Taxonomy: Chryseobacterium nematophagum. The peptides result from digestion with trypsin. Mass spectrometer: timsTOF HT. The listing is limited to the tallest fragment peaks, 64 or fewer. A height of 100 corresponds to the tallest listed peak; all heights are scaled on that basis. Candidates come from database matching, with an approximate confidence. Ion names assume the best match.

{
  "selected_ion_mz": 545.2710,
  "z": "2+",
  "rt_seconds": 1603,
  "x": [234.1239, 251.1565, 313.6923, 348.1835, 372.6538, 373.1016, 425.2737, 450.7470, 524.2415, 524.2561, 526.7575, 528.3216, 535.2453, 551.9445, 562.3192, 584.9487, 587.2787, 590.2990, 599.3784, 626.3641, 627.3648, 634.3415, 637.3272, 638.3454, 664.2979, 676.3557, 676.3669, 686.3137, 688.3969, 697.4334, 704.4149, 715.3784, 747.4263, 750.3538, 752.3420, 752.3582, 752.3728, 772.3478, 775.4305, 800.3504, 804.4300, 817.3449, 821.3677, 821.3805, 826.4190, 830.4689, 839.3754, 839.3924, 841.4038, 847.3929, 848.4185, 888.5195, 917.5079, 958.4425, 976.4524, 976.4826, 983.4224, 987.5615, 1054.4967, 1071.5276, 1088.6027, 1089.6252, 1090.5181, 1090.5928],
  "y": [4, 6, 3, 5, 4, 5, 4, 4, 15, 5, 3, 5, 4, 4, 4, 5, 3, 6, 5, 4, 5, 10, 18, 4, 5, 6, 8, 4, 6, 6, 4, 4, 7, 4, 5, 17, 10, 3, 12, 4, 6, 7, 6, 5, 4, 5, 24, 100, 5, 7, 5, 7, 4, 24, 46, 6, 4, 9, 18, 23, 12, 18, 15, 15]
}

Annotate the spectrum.
524.2415: y4, 637.3272: y5, 752.3582: y6, 839.3924: y7, 976.4524: y8, 821.3805: y7-H2O, 958.4425: y8-H2O

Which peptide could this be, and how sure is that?
LHSDLSFDR [99%]